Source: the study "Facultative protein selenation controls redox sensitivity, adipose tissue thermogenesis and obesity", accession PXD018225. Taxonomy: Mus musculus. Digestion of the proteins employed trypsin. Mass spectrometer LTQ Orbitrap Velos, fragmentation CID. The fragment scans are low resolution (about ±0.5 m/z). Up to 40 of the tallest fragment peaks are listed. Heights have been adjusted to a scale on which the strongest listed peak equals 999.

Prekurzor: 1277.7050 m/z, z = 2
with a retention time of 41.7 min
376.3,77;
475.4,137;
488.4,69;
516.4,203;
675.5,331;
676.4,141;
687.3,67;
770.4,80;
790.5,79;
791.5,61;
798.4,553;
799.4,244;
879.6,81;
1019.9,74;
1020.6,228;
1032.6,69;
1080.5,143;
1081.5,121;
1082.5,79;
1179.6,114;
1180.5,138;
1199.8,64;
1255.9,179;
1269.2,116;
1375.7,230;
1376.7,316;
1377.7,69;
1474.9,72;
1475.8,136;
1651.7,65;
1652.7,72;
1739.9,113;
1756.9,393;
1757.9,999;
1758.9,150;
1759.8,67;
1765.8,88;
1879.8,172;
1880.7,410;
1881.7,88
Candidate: [+229.1629]-GAGTPGQPGQVSQQELDTVVK[+229.1629]
P(correct): 0.99
Competing matches: nothing close
Chemical formula: C104[13C]8H186N28[15N]2O37 | Calculated mass: 2553.3804 Da | Matched intensity: 56% | Cleavages seen: 10 of 20 | Measured neutral mass: 2553.395 Da
Assignments: {"376.3": "y1", "475.4": "y2", "675.5": "y4", "790.5": "y5", "1032.6": "y7", "1375.7": "y10", "1474.9": "y11", "1756.9": "y14", "1019.9": "y17^2", "516.4": "b4", "798.4": "b7", "1080.5": "b10", "1179.6": "b11", "1651.7": "b15", "1879.8": "b17", "1739.9": "y14-NH3", "1376.7": "b13-H2O", "488.4": "a4", "770.4": "a7", "676.4": "y4 isotope", "799.4": "b7 isotope", "1081.5": "b10 isotope", "1652.7": "b15 isotope"}